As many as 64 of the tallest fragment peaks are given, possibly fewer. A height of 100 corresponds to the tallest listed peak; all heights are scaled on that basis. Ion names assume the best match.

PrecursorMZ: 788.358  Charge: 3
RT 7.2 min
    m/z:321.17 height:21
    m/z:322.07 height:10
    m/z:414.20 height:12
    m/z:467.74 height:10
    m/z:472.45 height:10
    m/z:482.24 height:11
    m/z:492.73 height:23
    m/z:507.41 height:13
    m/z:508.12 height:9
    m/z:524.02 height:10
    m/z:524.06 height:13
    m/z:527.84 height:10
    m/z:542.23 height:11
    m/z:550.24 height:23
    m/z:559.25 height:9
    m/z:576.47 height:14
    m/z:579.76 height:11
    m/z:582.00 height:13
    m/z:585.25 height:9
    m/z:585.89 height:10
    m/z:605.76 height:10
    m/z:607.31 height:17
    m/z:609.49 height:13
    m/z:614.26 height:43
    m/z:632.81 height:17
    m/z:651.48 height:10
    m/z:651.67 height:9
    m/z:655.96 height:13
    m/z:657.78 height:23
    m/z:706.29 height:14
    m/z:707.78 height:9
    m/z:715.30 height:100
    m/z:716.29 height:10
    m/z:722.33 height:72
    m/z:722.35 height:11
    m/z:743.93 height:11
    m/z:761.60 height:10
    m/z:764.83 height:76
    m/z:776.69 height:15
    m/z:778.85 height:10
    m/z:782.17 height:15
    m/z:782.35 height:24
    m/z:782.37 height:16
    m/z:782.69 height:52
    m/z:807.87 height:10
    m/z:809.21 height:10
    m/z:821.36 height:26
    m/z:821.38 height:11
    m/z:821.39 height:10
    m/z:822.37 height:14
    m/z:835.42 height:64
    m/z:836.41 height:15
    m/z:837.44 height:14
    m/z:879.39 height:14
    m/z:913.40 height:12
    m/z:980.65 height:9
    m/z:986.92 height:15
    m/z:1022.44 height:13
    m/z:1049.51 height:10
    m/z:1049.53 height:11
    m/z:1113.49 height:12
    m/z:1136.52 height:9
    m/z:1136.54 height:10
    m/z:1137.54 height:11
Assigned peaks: {"321.17": "y3 +SSK", "607.31": "y6 +SQA", "722.33": "y7 +D", "835.42": "y8 +I", "467.74": "y9^2 +V", "1049.51": "y10 +D", "1136.54": "y11 +S", "632.81": "y12^2 +Q", "1113.49": "y21^2", "482.24": "b4", "913.40": "b8", "492.73": "b9^2 +A", "550.24": "b10^2 +D", "614.26": "b11^2 +Q", "657.78": "b12^2 +S", "715.30": "b13^2 +D", "764.83": "b14^2 +V", "821.38": "b15^2 +I", "605.76": "b11-17^2", "706.29": "b13-18^2", "782.35": "precursor-18^3", "782.69": "precursor-17^3", "1137.54": "y11 M+1"}
Best match: HSKESQESADQSDVIDSQASSK (prob. 0.99)
PTMs: none | Formula: C93H151N29O43 | Share of listed intensity explained: 58% | Cleavages seen: 12 of 21 | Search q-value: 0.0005 | From protein: Osteopontin (Spp1, P10923) | Residues: 227-248 | Protein's organism: Mus musculus

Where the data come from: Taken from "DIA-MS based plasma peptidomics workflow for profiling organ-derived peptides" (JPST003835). Organism: Mus musculus. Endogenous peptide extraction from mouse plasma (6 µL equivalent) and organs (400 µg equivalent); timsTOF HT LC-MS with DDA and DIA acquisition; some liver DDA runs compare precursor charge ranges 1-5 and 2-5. Conditions of this sample: material: plasma; extract: endogenous peptide extract. Digestion protocol: none (no protease). Instrument = timsTOF HT.